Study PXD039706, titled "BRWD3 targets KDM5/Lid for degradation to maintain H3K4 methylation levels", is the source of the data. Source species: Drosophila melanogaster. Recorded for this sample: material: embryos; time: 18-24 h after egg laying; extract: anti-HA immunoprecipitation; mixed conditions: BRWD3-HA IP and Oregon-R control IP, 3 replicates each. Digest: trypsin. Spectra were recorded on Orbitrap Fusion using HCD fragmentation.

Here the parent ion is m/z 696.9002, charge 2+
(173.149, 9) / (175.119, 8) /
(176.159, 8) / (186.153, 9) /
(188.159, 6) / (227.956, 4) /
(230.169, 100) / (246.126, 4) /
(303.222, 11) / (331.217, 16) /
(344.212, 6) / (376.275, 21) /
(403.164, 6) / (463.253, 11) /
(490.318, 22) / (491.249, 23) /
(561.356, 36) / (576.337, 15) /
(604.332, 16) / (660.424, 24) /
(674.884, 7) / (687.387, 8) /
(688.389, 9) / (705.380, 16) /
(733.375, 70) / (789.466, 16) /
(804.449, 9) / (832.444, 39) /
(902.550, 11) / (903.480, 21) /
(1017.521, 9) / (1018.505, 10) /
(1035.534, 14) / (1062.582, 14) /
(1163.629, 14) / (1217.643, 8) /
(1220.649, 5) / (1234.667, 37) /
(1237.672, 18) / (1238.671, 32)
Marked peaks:
376.275 → y1
490.318 → y2
561.356 → y3
660.424 → y4
789.466 → y5
902.550 → y6
1062.582 → y7
331.217 → b1
491.249 → b2
604.332 → b3
733.375 → b4
832.444 → b5
903.480 → b6
1017.521 → b7
303.222 → a1
463.253 → a2
576.337 → a3
705.380 → a4
804.449 → a5
688.389 → precursor-NH3++
403.164 → internal C[Carbamidomethyl]LE
230.169 → cleaved tag
Sequences that fit:
1. [TMT6plex]-TC[Carbamidomethyl]LEVANK[TMT6plex]: 99%
Modified residues: a TMT 6/10/11-plex tag on the N-terminus, carbamidomethylation on C2 and a TMT 6/10/11-plex tag on K8; Calculated mass: 1391.7848 Da; Mass error: +0.7 ppm; Intensity explained: 71%; Bond coverage: 7 of 7; Observed mass: 1391.786 Da; Residues the ladder does not order: none